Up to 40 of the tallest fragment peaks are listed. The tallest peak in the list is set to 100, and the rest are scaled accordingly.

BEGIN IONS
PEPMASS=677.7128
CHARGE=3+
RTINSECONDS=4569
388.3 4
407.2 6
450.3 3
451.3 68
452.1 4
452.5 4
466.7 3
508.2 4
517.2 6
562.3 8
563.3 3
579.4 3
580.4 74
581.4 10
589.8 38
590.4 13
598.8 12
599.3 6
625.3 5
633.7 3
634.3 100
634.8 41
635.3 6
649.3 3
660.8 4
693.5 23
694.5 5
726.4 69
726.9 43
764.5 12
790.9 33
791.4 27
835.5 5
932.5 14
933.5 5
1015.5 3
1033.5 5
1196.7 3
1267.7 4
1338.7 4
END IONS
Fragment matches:
| m/z | ion |
|---|---|
| 451.3 | y1 |
| 466.7 | b7(2+) |
| 508.2 | b8-18(2+) |
| 517.2 | b8(2+) |
| 562.3 | y2-18 |
| 563.3 | y2-18 M+1 |
| 580.4 | y2 |
| 581.4 | y2 M+1 |
| 589.8 | b9-18(2+) |
| 598.8 | b9(2+) |
| 625.3 | b10-18(2+) |
| 634.3 | b10(2+) |
| 660.8 | b11-18(2+) |
| 693.5 | y3 |
| 694.5 | y3 M+1 |
| 726.4 | b12(2+) |
| 764.5 | y4 |
| 790.9 | b13(2+) |
| 835.5 | y5 |
| 932.5 | b7 |
| 933.5 | b7 M+1 |
| 1015.5 | b8-18 |
| 1033.5 | b8 |
| 1196.7 | b9 |
| 1267.7 | b10 |
| 1338.7 | b11 |
Match: (+304.21)-DLDGAGVTYAALEK(+304.21) (confident, 99%)
Molecular formula: C78[13C]14H149N17[15N]4O29; Explained intensity: 76%; Bonds covered: 7 of 13; From protein: NADH-quinone oxidoreductase (KY5_4713, A0A291QDF5); Location: 387-400; Order not shown by the fragments: D1-V7

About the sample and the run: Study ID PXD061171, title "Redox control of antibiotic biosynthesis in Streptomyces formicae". Organism: Streptomyces formicae. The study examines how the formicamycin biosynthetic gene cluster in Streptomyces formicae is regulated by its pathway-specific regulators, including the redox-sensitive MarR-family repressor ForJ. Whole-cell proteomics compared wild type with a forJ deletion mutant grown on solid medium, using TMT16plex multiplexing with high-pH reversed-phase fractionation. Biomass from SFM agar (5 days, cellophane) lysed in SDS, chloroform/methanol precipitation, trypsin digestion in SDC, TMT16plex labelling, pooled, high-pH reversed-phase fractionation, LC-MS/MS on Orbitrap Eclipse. Sample conditions: material: whole-cell biomass; medium: SFM agar; time: 5 days growth. The proteins had been digested by trypsin. Measured on Orbitrap Eclipse (CID). Fragment tolerance: 0.5 m/z.